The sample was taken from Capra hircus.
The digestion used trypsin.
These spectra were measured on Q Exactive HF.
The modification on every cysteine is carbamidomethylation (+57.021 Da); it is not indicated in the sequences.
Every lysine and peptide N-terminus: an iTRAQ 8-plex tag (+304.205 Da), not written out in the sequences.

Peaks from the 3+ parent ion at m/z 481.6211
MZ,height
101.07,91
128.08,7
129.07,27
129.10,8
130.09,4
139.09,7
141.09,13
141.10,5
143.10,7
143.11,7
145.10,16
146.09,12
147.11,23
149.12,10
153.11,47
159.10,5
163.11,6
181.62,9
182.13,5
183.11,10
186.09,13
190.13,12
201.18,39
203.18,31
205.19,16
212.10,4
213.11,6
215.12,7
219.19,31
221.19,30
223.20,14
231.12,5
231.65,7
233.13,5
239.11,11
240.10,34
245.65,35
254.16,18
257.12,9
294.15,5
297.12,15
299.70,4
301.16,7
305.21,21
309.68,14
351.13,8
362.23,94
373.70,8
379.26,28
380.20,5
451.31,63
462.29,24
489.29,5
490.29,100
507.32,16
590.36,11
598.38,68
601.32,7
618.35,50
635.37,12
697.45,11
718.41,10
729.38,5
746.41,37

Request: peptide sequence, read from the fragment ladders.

Given a precursor m/z of 481.6211 and a charge of 3+, the neutral mass equals 1441.841 Da.

y ladder, read from the C-terminal end, beginning with water plus a proton (19.018):
y1 451.31: +432.29 = K(+304.21)
y2 598.38: +147.07 = F
y3 697.45: +99.07 = V
Gap from the last y ion to MH+: 745.40 = residues not identified by this step

b fragments, read from the N-terminus, starting with one proton (1.007):
b1 362.23: +361.22 = G with the terminal +304.21
b2 490.29: +128.06 = Q
b3 618.35: +128.06 = Q
b4 746.41: +128.06 = Q
The whole peptide (MH+ - H2O) lies 678.43 above the last b ion, matching residues not identified by this step

With a calculated mass of 1441.850 Da, GQQQVFK is the matched peptide.

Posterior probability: 0.99
Peak identities: 490.29 is b2, 362.23 is b1, 101.07 is Q immonium, 598.38 is y2, 451.31 is y1, 618.35 is b3, 746.41 is b4, 462.29 is a2, 305.21 is whole tag, 590.36 is a3, 697.45 is y3, 718.41 is a4, 601.32 is b3-NH3, 729.38 is b4-NH3, 299.70 is y2^2+